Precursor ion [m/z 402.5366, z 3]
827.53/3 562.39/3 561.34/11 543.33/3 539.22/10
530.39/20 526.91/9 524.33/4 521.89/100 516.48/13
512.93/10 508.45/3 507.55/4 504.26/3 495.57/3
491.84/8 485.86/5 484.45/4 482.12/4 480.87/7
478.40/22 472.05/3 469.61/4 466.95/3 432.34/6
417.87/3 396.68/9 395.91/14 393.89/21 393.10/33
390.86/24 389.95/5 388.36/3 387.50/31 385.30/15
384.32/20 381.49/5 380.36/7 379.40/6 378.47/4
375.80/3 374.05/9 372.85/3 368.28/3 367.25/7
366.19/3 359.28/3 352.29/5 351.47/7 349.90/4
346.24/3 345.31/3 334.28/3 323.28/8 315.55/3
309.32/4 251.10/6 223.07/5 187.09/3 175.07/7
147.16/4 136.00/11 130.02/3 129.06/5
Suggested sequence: YSKEHEWVK
How sure: secure
Calculated mass: 1204.5877 Da | Matched intensity: 43% | Bonds covered: 8 of 8 | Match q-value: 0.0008 | Protein's organism: Staphylococcus aureus | Measured neutral mass: 1204.588 Da | Residues whose order the peaks leave open: none
Ions assigned:
827.53/3(y6) 562.39/3(y4 isotope) 561.34/11(y4) 543.33/3(n/a) 539.22/10(n/a)
530.39/20(b8²⁺) 526.91/9(n/a) 524.33/4(n/a) 521.89/100(y8²⁺) 516.48/13(n/a)
512.93/10(y8-H2O²⁺) 508.45/3(n/a) 507.55/4(n/a) 504.26/3(n/a) 495.57/3(n/a)
491.84/8(n/a) 485.86/5(n/a) 484.45/4(n/a) 482.12/4(n/a) 480.87/7(b7²⁺)
478.40/22(y7²⁺) 472.05/3(n/a) 469.61/4(n/a) 466.95/3(n/a) 432.34/6(y3)
417.87/3(n/a) 396.68/9(n/a) 395.91/14(n/a) 393.89/21(n/a) 393.10/33(n/a)
390.86/24(n/a) 389.95/5(n/a) 388.36/3(n/a) 387.50/31(b6²⁺) 385.30/15(n/a)
384.32/20(n/a) 381.49/5(n/a) 380.36/7(n/a) 379.40/6(n/a) 378.47/4(n/a)
375.80/3(n/a) 374.05/9(n/a) 372.85/3(n/a) 368.28/3(n/a) 367.25/7(n/a)
366.19/3(n/a) 359.28/3(n/a) 352.29/5(n/a) 351.47/7(n/a) 349.90/4(y5²⁺)
346.24/3(n/a) 345.31/3(n/a) 334.28/3(n/a) 323.28/8(b5²⁺) 315.55/3(n/a)
309.32/4(n/a) 251.10/6(b2) 223.07/5(a2) 187.09/3(n/a) 175.07/7(n/a)
147.16/4(y1) 136.00/11(Imm-Y) 130.02/3(n/a) 129.06/5(n/a)

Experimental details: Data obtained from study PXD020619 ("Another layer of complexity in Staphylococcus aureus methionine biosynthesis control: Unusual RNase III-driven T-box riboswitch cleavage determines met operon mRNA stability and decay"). The biological source of the sample is Staphylococcus aureus subsp. aureus str. Newman. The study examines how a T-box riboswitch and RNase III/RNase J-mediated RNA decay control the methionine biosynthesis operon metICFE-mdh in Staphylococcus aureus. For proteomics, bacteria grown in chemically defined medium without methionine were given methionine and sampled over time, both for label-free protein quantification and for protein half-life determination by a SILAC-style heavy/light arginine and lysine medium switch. Digestion protease: trypsin. Fragmentation technique: CID. The fragment scans are low resolution (about ±0.5 m/z).